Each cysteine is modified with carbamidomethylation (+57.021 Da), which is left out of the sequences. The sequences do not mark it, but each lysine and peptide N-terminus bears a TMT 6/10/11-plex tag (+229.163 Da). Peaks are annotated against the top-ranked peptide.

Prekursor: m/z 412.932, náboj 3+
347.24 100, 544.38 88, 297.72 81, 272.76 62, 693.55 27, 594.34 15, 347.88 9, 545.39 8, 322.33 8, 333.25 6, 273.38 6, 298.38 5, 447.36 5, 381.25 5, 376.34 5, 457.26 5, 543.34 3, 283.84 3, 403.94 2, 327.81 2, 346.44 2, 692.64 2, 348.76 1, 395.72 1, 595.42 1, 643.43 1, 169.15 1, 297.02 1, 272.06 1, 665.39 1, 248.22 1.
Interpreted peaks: y1 +K = 376.34; y2 +A = 447.36; y3 +P = 544.38; y3^2 = 272.76; y4 +V = 643.43; y4^2 = 322.33; b3 +GAV = 457.26; b4 +H = 594.34; b4^2 = 297.72; b5 +V = 693.55; b5^2 = 347.24; y3 isotope = 545.39; b4 isotope = 595.42
Top candidate: GAVHVPAK (confidence 0.99)
PTMs: only the fixed ones
Elemental formula: C51[13C]8H99N13[15N]2O13
Calculated mass: 1235.7756 Da
Intensity explained: 89%
Bond coverage: 5 of 7
Protein: Microtubule-associated protein (PAPYR_3485, A0ABQ8USV7)
Location: 160-167
Measured neutral mass: 1235.774 Da
Residues whose order the peaks leave open: G1-V3

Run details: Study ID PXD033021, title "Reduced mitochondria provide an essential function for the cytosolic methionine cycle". The sample is from Paratrimastix pyriformis. Conditions of this sample: material: cells; tmt channels: differential centrifugation subcellular fractions (LOPIT). Enzyme: trypsin. The instrument in this experiment was Orbitrap Fusion; ions were fragmented by CID. Low-resolution MS/MS; allow 0.5 m/z on fragment masses.